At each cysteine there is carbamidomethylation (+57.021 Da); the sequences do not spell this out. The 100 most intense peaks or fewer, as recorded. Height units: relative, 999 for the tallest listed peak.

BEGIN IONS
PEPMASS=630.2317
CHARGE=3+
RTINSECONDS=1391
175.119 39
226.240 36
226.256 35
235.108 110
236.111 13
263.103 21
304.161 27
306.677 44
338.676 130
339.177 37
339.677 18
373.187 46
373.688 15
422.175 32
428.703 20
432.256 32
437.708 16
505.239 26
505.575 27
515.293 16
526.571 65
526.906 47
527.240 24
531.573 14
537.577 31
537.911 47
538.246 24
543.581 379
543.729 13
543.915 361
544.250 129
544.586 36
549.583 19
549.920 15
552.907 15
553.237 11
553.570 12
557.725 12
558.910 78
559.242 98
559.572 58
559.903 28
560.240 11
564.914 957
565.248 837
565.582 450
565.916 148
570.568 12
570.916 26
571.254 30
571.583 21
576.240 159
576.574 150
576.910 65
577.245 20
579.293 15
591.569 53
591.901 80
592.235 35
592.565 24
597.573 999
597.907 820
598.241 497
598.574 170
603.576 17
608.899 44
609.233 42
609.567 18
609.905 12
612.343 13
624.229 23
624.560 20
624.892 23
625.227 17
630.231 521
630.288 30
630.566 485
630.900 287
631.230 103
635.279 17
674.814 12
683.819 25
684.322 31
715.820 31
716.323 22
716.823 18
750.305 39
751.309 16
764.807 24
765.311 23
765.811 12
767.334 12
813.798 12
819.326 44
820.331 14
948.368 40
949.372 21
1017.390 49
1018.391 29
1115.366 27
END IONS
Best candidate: DFSREDS[+79.9663]ES[+79.9663]PM[+15.9949]KER
Match confidence: firm, 99%
Mods: phosphorylation on S7, phosphorylation on S9 and oxidation on M11 | Calculated mass: 1887.6747 Da | Bonds covered: 9 of 13 | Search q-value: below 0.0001 | Order not shown by the fragments: D1-F2, S3-E5, S7-E8
Ions assigned:
  175.119 y1
  235.108 a2
  236.111 a2 13C
  263.103 b2
  304.161 y2
  306.677 y5-CH4SO^2
  338.676 y5^2
  339.177 y5^2 13C
  339.677 y5^2 13C2
  373.187 y6-H3PO4^2
  373.688 y6-H3PO4^2 13C
  422.175 y6^2
  432.256 y3
  437.708 y7-H3PO4^2
  515.293 y4-CH4SO
  579.293 y4
  597.573 precursor-H3PO4^3
  597.907 precursor-H3PO4^3 13C
  598.241 precursor-H3PO4^3 13C2
  598.574 precursor-H3PO4^3 13C3
  608.899 precursor-CH4SO^3
  609.233 precursor-CH4SO^3 13C
  609.567 precursor-CH4SO^3 13C2
  609.905 precursor-CH4SO^3 13C3
  612.343 y5-CH4SO
  624.229 precursor-H2O^3
  624.560 precursor-H2O^3 13C
  624.892 precursor-H2O^3 13C2
  625.227 precursor-H2O^3 13C3
  630.231 precursor^3
  630.566 precursor^3 13C
  630.900 precursor^3 13C2
  631.230 precursor^3 13C3
  635.279 b5
  750.305 b6
  751.309 b6 13C
  764.807 y12-H3PO4^2
  765.311 y12-H3PO4^2 13C
  765.811 y12-H3PO4^2 13C2
  813.798 y12^2
  819.326 b7-H3PO4
  820.331 b7-H3PO4 13C
  948.368 b8-H3PO4
  949.372 b8-H3PO4 13C
  1115.366 b9-H3PO4

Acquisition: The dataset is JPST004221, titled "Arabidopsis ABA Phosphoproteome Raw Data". organism=Arabidopsis thaliana. Recorded for this sample: strain: Col-0; genotype: wild type; material: root; treatment: abscisic acid (ABA); dose: 50 µM; time: 0 min; extract: phosphopeptide enrichment (HAMMOC). Proteins were subjected to digestion with trypsin. MS/MS on Q Exactive, fragmentation by HCD.